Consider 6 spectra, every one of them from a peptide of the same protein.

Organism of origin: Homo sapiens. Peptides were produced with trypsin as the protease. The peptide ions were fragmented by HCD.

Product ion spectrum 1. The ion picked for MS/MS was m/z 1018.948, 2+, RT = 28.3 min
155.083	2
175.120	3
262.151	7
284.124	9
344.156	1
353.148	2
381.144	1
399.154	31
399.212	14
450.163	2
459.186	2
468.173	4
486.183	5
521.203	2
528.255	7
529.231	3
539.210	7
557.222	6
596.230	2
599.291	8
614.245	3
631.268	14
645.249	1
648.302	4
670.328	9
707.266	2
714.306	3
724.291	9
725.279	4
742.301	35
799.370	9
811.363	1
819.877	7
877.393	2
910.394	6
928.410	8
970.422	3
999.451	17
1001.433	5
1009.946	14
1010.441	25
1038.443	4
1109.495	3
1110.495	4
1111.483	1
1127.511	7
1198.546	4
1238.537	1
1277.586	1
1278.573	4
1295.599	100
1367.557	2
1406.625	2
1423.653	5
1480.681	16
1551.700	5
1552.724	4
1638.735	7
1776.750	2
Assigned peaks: y1 +R 175.120, y2 +S 262.151, y3 +H 399.212, y4 +E 528.255, y5 +A 599.291, y6 +A 670.328, y7 +E 799.370, y8 +E 928.410, y9 +A 999.451, y10 +Q 1127.511, y11 +A 1198.546, y12 +P 1295.599, y12 2+ 648.302, y13 +Q 1423.653, y14 +G 1480.681, y15 +A 1551.700, y16 +S 1638.735, y16 2+ 819.877, y17 2+ +D 877.393, y19 2+ +GE 970.422, b2 +PG 155.083, b3 +E 284.124, b4 +D 399.154, b5 +S 486.183, b6 +A 557.222, b7 +G 614.245, b8 +Q 742.301, b10 +PA 910.394, b11 +Q 1038.443, b12 +A 1109.495, b13 +E 1238.537, b14 +E 1367.557, y10-NH3 1110.495, y12-H2O 1277.586, y12-NH3 1278.573, y13-NH3 1406.625, y16-NH3 2+ 811.363, b4-H2O 381.144, b5-H2O 468.173, b6-H2O 539.210, b7-H2O 596.230, b8-H2O 724.291, b8-NH3 725.279, a8 714.306, parent-H2O 2+ 1009.946, parent-NH3 2+ 1010.441, SAGQ internal 344.156
Best hit: PGEDSAGQPAQAEEAAEHSR
ID confidence: firm

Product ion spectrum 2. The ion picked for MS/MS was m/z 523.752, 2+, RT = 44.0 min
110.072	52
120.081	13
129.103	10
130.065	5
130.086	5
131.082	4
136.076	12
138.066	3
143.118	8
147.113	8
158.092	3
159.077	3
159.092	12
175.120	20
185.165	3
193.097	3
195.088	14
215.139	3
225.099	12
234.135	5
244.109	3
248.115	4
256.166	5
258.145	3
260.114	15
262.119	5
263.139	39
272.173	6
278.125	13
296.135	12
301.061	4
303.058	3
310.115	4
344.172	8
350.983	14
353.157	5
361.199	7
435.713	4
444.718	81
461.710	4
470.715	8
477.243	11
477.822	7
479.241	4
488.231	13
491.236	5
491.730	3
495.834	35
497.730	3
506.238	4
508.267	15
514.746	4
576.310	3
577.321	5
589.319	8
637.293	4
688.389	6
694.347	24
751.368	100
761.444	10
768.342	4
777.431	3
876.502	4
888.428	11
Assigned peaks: y1 +R 175.120, y2 +W 361.199, y3 +F 508.267, y4 +W 694.347, y5 +G 751.368, y6 +H 888.428, y6 2+ 444.718, y7 2+ +S 488.231, b2 +AS 159.077, b3 +H 296.135, b4 +G 353.157, y1-NH3 158.092, y2-NH3 344.172, y3-NH3 491.236, b3-H2O 278.125, a2 131.082, parent-H2O 2+ 514.746, HG internal 195.088, SH internal 225.099, GW internal 244.109, immonium H 110.072, immonium F 120.081, immonium W 159.092
Best hit: ASHGWFWR
ID confidence: firm

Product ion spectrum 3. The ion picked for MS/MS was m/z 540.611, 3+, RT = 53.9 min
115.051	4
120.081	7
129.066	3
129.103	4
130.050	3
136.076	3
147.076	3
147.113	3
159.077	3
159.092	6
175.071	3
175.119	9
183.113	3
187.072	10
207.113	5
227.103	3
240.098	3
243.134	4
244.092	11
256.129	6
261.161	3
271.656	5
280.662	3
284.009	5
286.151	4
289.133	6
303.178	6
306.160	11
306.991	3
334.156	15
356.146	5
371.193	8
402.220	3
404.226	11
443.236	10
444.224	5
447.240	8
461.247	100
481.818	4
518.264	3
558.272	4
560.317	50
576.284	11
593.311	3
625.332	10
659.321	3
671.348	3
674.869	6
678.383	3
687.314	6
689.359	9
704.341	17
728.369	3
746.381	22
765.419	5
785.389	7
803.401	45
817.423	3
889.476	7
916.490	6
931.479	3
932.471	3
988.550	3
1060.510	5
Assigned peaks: y1 +R 175.119, y2 +Q 303.178, y3 +T 404.226, y4 +G 461.247, y5 +V 560.317, y5 2+ 280.662, y6 +E 689.359, y7 +G 746.381, y8 +G 803.401, y9 +L 916.490, b2 +WF 334.156, b3 +L 447.240, b4 +E 576.284, b5 +Q 704.341, b6 +L 817.423, b9 +GGE 1060.510, y2-NH3 286.151, y4-H2O 443.236, y4-NH3 444.224, y5-H2O 2+ 271.656, y6-H2O 671.348, y7-H2O 728.369, y8-H2O 785.389, b4-H2O 558.272, b5-NH3 687.314, a2 306.160, GG internal 115.051, GT internal 159.077, GE internal 187.072, LE internal 243.134, GGE internal 244.092, FL internal 261.161, LEQ internal 371.193, FLEQ internal 518.264, immonium F 120.081, immonium W 159.092
Best hit: WFLEQLGGEVGTQR
ID confidence: firm

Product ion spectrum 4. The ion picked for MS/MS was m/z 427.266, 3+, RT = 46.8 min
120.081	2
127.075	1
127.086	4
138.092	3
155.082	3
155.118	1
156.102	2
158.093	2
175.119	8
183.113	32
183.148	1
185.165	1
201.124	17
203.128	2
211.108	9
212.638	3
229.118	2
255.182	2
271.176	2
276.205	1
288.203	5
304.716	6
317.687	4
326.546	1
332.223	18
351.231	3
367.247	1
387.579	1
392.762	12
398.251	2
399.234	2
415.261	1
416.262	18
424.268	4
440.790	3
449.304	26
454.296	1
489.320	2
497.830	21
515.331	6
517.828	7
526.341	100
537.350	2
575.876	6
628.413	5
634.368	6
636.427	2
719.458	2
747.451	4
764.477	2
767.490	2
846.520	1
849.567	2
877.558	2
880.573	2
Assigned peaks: y1 +R 175.119, y2 +L 288.203, y3 +Q 416.262, y4 +V 515.331, y5 +L 628.413, y6 2+ +R 392.762, y7 2+ +L 449.304, y8 2+ +P 497.830, y8 3+ 332.223, y9 2+ +G 526.341, y9 3+ 351.231, y10 2+ +V 575.876, b2 +EV 229.118, y1-NH3 158.093, y2-NH3 271.176, y3-H2O 398.251, y3-NH3 399.234, y6-NH3 767.490, y7-NH3 880.573, y7-NH3 2+ 440.790, y8-NH3 2+ 489.320, y9-NH3 2+ 517.828, b2-H2O 211.108, b6-H2O 634.368, b6-H2O 2+ 317.687, b7-H2O 747.451, b8-H2O 846.520, a2 201.124, GP-CO internal 127.086, GP internal 155.082, PLR internal 367.247, GPLR internal 424.268
Best hit: EVGPLRLVQLR
ID confidence: firm

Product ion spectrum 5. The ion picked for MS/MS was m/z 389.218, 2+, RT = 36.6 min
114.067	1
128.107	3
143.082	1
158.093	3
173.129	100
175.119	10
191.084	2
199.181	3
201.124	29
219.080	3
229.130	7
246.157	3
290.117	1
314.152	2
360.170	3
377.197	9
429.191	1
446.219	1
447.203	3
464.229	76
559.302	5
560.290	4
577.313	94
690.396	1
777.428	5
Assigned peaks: y1 +R 175.119, y2 +A 246.157, y3 +M 377.197, y4 +S 464.229, y5 +I 577.313, y6 +L 690.396, b2 +SL 201.124, y1-NH3 158.093, y2-NH3 229.130, y3-NH3 360.170, y4-H2O 446.219, y4-NH3 447.203, y5-H2O 559.302, y5-NH3 560.290, a2 173.129, parent 777.428, SM-CO internal 191.084, SM internal 219.080, SMA internal 290.117
Best hit: SLISMAR
ID confidence: firm

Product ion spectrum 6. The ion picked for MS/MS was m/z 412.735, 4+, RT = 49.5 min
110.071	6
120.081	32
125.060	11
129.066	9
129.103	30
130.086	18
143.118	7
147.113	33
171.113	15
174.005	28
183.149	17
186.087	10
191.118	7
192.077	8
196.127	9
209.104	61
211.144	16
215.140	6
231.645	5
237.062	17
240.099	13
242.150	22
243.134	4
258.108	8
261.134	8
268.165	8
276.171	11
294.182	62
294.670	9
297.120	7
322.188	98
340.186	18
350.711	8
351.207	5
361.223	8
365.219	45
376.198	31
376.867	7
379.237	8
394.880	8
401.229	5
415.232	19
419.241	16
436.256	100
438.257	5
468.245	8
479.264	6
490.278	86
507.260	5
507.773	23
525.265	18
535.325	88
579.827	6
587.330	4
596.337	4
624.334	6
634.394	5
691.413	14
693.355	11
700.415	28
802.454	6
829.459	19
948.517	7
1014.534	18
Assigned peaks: y1 +K 147.113, y2 +F 294.182, y3 +A 365.219, y4 +A 436.256, y5 +V 535.325, y5 2+ 268.165, y6 +V 634.394, y7 +G 691.413, y9 +EQ 948.517, y11 2+ +PL 579.827, b2 +AH 209.104, b3 +I 322.188, b4 +P 419.241, b5 +A 490.278, b6 +P 587.330, b7 +L 700.415, b7 2+ 350.711, b8 +E 829.459, b8 2+ 415.232, b9 2+ +Q 479.264, b10 +G 1014.534, b10 2+ 507.773, y1-H2O 129.103, y1-NH3 130.086, y2-H2O 276.171, y8-NH3 802.454, b4-H2O 401.229, VA-CO internal 143.118, VA internal 171.113, IP-CO internal 183.149, QG internal 186.087, IP internal 211.144, LE-CO internal 215.140, EQ-H2O internal 240.099, VAA internal 242.150, LE internal 243.134, EQ internal 258.108, PLE internal 340.186, IPAP internal 379.237, PLEQ internal 468.245, PLEQG internal 525.265, PLEQGV internal 624.334, immonium H 110.071, immonium F 120.081
Best hit: AHIPAPLEQGVVAAFK
ID confidence: firm

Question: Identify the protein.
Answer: Tigger transposable element-derived protein 5 (TIGD5, Q53EQ6).

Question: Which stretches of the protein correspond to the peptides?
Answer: WFLEQLGGEVGTQR (100-113), ASHGWFWR (167-174), AHIPAPLEQGVVAAFK (411-426), PGEDSAGQPAQAEEAAEHSR (489-508), EVGPLRLVQLR (609-619), SLISMAR (620-626).

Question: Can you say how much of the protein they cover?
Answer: Sequence coverage: 76/642 residues, 12%.